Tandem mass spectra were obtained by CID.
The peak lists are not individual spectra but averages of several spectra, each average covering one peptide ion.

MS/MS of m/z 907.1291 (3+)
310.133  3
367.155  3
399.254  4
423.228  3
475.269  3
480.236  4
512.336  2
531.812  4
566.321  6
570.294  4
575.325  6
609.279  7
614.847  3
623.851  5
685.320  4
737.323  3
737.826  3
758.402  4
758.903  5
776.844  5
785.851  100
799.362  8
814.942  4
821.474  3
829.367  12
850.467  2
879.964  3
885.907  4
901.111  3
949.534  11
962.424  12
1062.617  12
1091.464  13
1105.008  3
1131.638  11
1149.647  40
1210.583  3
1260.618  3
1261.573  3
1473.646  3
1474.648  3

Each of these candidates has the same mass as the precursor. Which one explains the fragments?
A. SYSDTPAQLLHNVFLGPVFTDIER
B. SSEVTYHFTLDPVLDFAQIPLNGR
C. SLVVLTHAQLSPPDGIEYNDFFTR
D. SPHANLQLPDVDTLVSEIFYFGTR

Best fit: C
Matched b and y ions per candidate: 0 for A, 0 for B, 25 for C and 0 for D.

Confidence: confident, 99%
Assignments: 785.85 y13++, 1149.65 b11, 1091.46 y8, 829.37 y14++, 1062.62 b10, 962.42 y7, 1131.64 b11-H2O, 949.53 b9, 799.36 y6, 609.28 int. PPDGIE, 566.32 b11-H2O++, 575.33 b11++, 623.85 b12++, 776.84 y13-H2O++, 758.90 b15++ isotope, 814.94 b16++, 480.24 int. PPDGI, 758.40 b15++, 531.81 b10++, 570.29 y4, 885.91 y15++, 685.32 y5, 399.25 b4, 367.16 int. PPDG, 821.47 b8, 901.11 precursor-H2O+++, 475.27 b9++, 1474.65 y12 isotope, 423.23 y3, 1261.57 y10, 1473.65 y12, 614.85 b12-H2O++, 1210.58 y21++, 737.83 y12++ isotope, 737.32 y12++, 310.13 int. PPD, 512.34 b5